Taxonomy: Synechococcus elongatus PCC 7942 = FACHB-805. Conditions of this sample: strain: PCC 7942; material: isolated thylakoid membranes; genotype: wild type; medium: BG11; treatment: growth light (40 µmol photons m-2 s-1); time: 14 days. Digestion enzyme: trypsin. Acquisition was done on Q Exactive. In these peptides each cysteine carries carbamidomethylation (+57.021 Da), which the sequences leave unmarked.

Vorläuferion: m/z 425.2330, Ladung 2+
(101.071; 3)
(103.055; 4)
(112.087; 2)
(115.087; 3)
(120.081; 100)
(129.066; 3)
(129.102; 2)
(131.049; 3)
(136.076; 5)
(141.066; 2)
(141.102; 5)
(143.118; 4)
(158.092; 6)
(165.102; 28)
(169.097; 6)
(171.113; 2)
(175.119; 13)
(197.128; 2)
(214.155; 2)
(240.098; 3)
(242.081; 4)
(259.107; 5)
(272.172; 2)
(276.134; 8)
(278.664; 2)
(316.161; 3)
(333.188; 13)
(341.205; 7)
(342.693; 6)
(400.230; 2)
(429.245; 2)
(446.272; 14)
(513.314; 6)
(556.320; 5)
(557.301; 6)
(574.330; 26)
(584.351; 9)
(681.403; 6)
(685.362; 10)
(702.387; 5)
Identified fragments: 175.119 = y1 | 333.188 = y3 | 446.272 = y4 | 574.330 = y5 | 702.387 = y6 | 276.134 = b2 | 158.092 = y1-NH3 | 316.161 = y3-NH3 | 429.245 = y4-NH3 | 556.320 = y5-H2O | 557.301 = y5-NH3 | 278.664 = y5-H2O^2+ | 685.362 = y6-NH3 | 342.693 = y6-H2O^2+ | 259.107 = b2-NH3 | 143.118 = int(LG-CO) | 171.113 = int(LG) | 101.071 = immonium Q | 112.087 = immonium R-NH3 | 120.081 = immonium F
Ranking:
1. FQQLGTR	0.99
Calculated monoisotopic mass: 848.4505 Da
Backbone bonds with an ion: 5 of 6
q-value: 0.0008
From protein: DUF1400 domain-containing protein (Synpcc7942_0391, Q31R96)
Location: 432-438
Species: Synechococcus elongatus
Observed mass: 848.451 Da
Specificity: one end was not made by the enzyme